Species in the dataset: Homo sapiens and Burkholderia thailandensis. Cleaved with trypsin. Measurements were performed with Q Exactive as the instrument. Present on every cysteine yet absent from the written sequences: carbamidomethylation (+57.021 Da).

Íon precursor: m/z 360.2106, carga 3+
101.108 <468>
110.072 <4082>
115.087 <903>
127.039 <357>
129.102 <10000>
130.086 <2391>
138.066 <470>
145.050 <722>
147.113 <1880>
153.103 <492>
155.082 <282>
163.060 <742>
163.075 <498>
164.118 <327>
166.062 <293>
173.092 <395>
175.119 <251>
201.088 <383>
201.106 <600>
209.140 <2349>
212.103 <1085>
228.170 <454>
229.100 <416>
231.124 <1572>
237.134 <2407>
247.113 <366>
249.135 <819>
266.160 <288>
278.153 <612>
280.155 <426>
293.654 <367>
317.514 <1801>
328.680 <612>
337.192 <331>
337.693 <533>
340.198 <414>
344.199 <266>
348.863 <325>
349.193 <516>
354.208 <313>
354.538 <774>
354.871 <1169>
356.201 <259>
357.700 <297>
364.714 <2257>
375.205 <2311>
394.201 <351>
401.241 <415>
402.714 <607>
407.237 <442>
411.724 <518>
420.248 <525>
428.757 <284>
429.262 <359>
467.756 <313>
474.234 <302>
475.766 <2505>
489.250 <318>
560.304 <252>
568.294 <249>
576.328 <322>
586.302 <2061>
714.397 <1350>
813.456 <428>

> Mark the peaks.
129.102 [y1-H2O] | 110.072 [Imm-H] | 475.766 [y8 2+] | 130.086 [y1-NH3] | 375.205 [y3] | 586.302 [y5] | 147.113 [y1] | 317.514 [y8 3+] | 714.397 [y6] | 249.135 [b2-NH3] | 354.538 [prec-NH3 3+] | 278.153 [y2] | 349.193 [y6-NH3 2+] | 101.108 [a1] | 407.237 [y7 2+] | 813.456 [y7] | 401.241 [b7 2+] | 340.198 [KPN internal] | 293.654 [y5 2+] | 489.250 [y4] | 354.208 [prec-H2O 3+] | 357.700 [y6 2+] | 266.160 [b2] | 344.199 [b6-NH3 2+]

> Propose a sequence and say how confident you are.
KHVKPNPMK
Probability correct: 99%